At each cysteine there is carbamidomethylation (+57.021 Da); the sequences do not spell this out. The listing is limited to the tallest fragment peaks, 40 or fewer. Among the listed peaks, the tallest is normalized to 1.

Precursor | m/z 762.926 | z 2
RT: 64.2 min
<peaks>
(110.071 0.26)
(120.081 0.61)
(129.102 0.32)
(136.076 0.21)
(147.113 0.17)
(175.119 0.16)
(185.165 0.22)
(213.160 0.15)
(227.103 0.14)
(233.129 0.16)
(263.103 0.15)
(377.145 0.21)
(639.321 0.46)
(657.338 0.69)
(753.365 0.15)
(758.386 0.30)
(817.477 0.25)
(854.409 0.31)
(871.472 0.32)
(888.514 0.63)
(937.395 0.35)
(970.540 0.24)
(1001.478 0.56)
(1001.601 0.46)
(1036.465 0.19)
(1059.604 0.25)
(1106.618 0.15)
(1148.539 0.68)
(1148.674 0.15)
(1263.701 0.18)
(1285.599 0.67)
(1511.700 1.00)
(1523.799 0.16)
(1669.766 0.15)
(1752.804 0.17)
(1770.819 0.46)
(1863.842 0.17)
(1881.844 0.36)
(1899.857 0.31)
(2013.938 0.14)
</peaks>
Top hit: ALGAELVLTPGPAGMK (prob. 90%)
Mods: none | Molecular formula: C68H117N17O20S | Calculated mass: 1523.8382 Da | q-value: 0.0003 | Residues whose order the peaks leave open: A1-L6, P10-M15
Annotated peaks:
| m/z | ion |
|---|---|
| 147.113 | y1 |
| 657.338 | y7 |
| 758.386 | y8 |
| 871.472 | y9 |
| 970.540 | y10 |
| 129.102 | y1-H2O |
Likely interfering peptide: VLFM(+15.99)DEGEVLETGTPEHFFTNPTHER, charge 4, m/z 762.86; its peaks: y1 175.119, b2 213.160, y5 639.321, y6 753.365, y7 854.409, b8 937.395, y8 1001.478, b9 1036.465, y10 1285.599, y12 1511.700, y14 1669.766, y15 1770.819, y16 1899.857

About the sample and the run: The protease here was trypsin. Instrument for these spectra: Orbitrap Exploris 480.